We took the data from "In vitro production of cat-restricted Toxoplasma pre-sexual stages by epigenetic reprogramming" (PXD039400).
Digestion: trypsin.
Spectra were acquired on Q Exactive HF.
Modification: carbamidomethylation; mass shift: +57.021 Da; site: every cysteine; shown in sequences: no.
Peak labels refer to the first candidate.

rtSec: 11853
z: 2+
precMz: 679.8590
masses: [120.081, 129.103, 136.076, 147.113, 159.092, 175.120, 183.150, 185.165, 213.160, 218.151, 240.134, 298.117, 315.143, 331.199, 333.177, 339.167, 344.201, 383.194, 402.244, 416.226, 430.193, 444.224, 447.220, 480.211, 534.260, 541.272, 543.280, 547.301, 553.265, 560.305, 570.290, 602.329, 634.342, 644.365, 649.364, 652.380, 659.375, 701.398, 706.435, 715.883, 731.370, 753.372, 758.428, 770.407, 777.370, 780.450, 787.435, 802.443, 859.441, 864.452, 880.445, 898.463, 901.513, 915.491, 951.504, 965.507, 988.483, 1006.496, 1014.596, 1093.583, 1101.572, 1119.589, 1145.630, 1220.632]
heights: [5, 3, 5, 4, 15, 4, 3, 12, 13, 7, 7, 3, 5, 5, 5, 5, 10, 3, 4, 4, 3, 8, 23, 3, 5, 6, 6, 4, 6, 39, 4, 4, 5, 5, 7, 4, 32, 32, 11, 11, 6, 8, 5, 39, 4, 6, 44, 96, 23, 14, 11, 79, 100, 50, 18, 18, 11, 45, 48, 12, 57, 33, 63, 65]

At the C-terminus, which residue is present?
Residue: lysine (K).

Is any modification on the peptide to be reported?
The answer is no.

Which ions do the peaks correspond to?
147.113 is y1, 218.151 is y2, 333.177 is y3, 447.220 is y4, 560.305 is y5, 659.375 is y6, 787.435 is y7, 915.491 is y8, 1101.572 is y9, 444.224 is b4, 129.103 is y1-H2O, 430.193 is y4-NH3, 543.280 is y5-NH3, 770.407 is y7-NH3, 898.463 is y8-NH3, 240.134 is b3-H2O, 159.092 is W immonium

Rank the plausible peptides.
GSLWQQVLNDAK
Assignment confidence: high, 99%
Further peaks fit a co-eluting peptide: LVMLVTGIENIR, 2+, precursor 679.40. Ions: 175.120 is y1, 213.160 is b2, 344.201 is b3, 402.244 is y3, 701.398 is y6, 802.443 is y7, 901.513 is y8, 1014.596 is y9, 1145.630 is y10